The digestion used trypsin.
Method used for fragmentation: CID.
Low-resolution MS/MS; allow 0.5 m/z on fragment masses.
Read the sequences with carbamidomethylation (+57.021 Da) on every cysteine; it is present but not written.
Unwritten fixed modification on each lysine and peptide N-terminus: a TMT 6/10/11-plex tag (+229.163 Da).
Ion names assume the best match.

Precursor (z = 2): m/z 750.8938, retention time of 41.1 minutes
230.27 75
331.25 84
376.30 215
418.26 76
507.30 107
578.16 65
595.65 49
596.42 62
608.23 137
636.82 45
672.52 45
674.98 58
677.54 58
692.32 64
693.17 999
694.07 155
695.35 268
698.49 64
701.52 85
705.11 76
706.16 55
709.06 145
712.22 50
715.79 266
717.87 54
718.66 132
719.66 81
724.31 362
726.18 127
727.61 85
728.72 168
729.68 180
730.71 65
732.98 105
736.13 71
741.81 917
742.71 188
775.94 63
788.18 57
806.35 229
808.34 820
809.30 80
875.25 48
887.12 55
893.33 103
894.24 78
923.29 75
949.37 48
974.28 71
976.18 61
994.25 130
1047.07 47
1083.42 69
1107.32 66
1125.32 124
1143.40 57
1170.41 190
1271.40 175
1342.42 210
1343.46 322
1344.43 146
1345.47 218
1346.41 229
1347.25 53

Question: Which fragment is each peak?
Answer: 376.30 is y1 +K; 507.30 is y2 +M; 608.23 is y3 +T; 695.35 is y4 +S; 808.34 is y5 +L; 923.29 is y6 +D; 1083.42 is y7 +C; 1170.41 is y8 +S; 331.25 is b1 +T; 418.26 is b2 +S; 578.16 is b3 +C; 693.17 is b4 +D; 806.35 is b5 +L; 893.33 is b6 +S; 994.25 is b7 +T; 1125.32 is b8 +M; 788.18 is b5-H2O; 875.25 is b6-H2O; 1107.32 is b8-H2O; 741.81 is p-H2O++; 694.07 is b4 isotope; 809.30 is y5 isotope

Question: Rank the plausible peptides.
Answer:
1. TSCDLSTMK | 0.99

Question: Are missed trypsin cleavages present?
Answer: Missed sites: 0.